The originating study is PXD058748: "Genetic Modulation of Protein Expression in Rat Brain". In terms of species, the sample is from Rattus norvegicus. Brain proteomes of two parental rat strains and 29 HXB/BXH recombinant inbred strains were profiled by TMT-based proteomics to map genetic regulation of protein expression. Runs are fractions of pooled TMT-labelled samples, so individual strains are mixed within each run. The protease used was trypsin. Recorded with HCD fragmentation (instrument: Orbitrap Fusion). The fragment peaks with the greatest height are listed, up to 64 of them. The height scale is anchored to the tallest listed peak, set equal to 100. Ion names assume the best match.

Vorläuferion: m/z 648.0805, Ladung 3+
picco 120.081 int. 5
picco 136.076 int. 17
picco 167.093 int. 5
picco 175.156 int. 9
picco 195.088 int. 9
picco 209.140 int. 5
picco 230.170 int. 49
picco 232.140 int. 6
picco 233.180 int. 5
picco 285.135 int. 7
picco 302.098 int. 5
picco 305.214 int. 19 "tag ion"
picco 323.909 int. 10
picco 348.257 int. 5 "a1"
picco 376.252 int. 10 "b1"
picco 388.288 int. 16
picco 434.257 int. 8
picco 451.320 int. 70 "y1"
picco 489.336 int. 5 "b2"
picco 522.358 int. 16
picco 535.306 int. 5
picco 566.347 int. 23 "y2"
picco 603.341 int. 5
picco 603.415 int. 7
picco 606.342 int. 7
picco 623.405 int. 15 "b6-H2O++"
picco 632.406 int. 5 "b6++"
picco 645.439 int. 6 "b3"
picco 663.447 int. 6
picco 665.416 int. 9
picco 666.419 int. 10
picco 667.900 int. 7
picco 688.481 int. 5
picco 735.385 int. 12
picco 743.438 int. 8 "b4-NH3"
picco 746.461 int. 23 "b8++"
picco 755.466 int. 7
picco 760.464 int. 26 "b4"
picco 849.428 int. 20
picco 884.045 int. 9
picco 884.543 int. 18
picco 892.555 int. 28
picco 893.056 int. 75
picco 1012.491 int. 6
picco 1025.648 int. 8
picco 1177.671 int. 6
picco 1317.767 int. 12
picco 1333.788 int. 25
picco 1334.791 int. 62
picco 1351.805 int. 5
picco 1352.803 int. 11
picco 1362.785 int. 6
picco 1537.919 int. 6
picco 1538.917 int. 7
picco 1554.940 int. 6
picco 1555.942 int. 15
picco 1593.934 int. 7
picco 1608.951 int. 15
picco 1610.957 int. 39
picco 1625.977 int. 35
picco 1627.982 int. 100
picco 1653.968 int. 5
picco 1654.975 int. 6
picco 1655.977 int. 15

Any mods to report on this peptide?
Yes, list a TMTpro tag on the N-terminus, a TMTpro tag on K6 and a TMTpro tag on K9.

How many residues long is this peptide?
Its length is 9 residues.

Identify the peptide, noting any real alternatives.
[TMTpro]-ALRDAK[TMTpro]LDK[TMTpro] (99%)
Probable co-eluting peptide: [TMTpro]-ETAENYLGHTAK[TMTpro], charge 3, m/z 648.02; its peaks: y2 522.36, b2 535.31, b3 606.34, b4 735.39, b5 849.43, b6 1012.49